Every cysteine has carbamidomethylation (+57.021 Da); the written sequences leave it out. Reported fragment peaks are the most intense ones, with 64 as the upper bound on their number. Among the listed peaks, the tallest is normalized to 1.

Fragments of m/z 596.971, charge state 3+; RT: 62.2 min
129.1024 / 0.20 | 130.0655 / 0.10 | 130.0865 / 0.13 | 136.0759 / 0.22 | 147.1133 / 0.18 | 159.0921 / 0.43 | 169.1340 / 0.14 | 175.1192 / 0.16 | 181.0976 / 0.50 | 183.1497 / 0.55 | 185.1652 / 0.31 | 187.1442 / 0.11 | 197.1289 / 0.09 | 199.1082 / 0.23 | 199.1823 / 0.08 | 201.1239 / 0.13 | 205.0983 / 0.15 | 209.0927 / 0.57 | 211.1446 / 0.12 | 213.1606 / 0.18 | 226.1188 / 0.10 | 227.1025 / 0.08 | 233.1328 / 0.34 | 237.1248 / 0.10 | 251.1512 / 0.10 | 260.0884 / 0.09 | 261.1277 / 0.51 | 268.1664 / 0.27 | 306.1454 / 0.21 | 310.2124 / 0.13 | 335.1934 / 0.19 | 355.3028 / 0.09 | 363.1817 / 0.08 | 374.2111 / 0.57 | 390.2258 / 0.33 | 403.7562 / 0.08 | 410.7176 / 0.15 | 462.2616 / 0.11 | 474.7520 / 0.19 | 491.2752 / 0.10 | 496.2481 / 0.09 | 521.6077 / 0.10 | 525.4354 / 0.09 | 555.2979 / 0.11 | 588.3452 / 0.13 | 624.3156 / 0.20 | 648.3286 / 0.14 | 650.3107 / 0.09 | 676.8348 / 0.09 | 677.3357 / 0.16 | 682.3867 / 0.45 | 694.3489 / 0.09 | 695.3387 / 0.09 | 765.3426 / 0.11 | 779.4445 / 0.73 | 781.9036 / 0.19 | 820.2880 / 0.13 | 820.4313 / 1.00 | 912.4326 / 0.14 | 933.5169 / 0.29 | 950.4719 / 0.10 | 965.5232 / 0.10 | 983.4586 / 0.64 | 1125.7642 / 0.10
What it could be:
1) EPPLGASGDWPPHLSTK, firm
Calculated monoisotopic mass: 1787.8842 Da; Share of listed intensity explained: 33%; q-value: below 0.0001; Source protein: Microtubule-associated protein 1A (Map1a, Q9QYR6); Residues: 1958-1974; Protein's organism: Mus musculus; Neutral mass: 1787.891 Da
Peak labels: y1-H2O 129.1024; y1-NH3 130.0865; y1 147.1133; a2 199.1082; b2-H2O 209.0927; b2 227.1025; int SGD 260.0884; int PLG 268.1664; b3-H2O 306.1454; y3 335.1934; y7++ 390.2258; y8-NH3++ 474.7520; y15+++ 521.6077; y12++ 648.3286; y13++ 676.8348; y6 682.3867; y7 779.4445; y15++ 781.9036; y8 965.5232

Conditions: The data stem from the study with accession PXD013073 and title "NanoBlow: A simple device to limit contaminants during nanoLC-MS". Species sampled: Mus musculus. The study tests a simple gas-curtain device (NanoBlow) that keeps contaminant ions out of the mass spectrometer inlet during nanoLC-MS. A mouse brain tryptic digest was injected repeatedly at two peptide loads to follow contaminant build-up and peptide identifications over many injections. The peptides result from digestion with trypsin. The instrument was Q Exactive, and the fragmentation method was HCD.